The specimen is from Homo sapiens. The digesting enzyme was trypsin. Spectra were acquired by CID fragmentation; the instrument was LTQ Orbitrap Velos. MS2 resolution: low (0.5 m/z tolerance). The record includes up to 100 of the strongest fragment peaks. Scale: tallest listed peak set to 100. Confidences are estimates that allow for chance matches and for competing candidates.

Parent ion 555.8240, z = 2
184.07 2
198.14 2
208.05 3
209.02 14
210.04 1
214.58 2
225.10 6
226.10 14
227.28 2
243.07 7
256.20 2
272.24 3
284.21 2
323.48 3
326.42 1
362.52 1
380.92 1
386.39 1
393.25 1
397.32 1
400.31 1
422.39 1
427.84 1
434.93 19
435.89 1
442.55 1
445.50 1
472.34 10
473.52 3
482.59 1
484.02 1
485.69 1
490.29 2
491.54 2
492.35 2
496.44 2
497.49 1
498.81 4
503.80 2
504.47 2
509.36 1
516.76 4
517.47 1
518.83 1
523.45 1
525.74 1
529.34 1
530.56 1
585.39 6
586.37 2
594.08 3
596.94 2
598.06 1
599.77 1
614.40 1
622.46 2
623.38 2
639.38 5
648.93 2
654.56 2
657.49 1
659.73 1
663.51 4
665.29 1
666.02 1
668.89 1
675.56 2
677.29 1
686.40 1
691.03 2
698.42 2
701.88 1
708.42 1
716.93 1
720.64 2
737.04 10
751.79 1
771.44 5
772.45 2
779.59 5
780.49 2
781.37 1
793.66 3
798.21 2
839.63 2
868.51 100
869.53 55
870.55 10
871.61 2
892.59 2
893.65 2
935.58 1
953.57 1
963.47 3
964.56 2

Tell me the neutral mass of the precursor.
1109.633 Da; that is (m/z − 1.00728) times 2.

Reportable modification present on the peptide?
Nope.

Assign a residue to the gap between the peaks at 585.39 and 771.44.
The interval measures 186.05 and matches tryptophan (W), residue mass 186.08.

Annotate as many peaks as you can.
272.24 (y2 +PR), 472.34 (y4 +SL), 585.39 (y5 +I), 771.44 (y6 +W), 868.51 (y7 +P), 434.93 (y7++), 498.81 (y8++ +K), 243.07 (b2 +NK), 639.38 (b5 +PWI), 225.10 (b2-H2O), 226.10 (b2-NH3), 622.46 (b5-NH3), 698.42 (a6), 473.52 (y4 iso1), 586.37 (y5 iso1), 772.45 (y6 iso1), 869.53 (y7 iso1)

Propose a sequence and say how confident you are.
#1 NKPWISLPR: 0.99

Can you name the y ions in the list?
y2, y4, y5, y6, y7 and y8.